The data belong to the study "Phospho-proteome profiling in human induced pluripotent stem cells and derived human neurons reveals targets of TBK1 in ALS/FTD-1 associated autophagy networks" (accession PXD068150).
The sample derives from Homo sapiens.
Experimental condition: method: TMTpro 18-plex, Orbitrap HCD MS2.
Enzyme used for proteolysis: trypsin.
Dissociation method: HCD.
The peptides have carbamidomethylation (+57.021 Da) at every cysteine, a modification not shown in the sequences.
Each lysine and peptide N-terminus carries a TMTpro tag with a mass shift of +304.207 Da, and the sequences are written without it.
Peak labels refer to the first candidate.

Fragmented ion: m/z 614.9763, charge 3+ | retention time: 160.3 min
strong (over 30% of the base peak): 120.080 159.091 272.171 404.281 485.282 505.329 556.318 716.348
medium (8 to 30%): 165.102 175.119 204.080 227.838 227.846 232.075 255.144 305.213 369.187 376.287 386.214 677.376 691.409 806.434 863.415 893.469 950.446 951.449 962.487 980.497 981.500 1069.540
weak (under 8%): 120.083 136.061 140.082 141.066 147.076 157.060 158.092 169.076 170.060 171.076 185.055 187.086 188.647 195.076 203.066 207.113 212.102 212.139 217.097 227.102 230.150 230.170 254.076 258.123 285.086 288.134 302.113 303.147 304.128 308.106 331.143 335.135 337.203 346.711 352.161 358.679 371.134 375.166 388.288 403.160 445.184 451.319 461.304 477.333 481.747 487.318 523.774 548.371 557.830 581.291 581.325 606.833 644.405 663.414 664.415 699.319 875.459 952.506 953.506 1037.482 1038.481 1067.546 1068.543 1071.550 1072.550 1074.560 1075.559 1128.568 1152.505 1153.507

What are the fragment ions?
120.080 is Imm-F, 158.092 is y1-NH3, 159.091 is Imm-W, 175.119 is y1, 185.055 is int(DS-H2O), 203.066 is int(DS), 204.080 is int(CA-CO), 212.102 is int(NP), 232.075 is int(CA), 255.144 is y2-NH3, 272.171 is y2, 288.134 is int(TW), 302.113 is int(WD), 305.213 is cleaved tag, 308.106 is int(FC), 331.143 is int(CAV), 358.679 is y6++, 369.187 is y3-NH3, 376.287 is a1, 386.214 is y3, 403.160 is int(TWD), 404.281 is b1, 445.184 is int(CAVN), 477.333 is a2, 485.282 is y4, 487.318 is b2-H2O, 505.329 is b2, 556.318 is y5, 663.414 is a3, 691.409 is b3, 699.319 is y6-NH3, 716.348 is y6, 806.434 is b4, 863.415 is y7, 875.459 is b5-H2O, 893.469 is b5, 950.446 is y8, 951.449 is y8 isotope, 952.506 is a6, 953.506 is a6 isotope, 962.487 is b6-H2O, 980.497 is b6, 981.500 is b6 isotope, 1037.482 is y9, 1038.481 is y9 isotope, 1152.505 is y10

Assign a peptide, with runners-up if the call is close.
VTWDSSFCAVNPR (prob. 99%)

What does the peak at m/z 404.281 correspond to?
The m/z 404.281 peak is b1, meaning the first residue (V), charge 1+.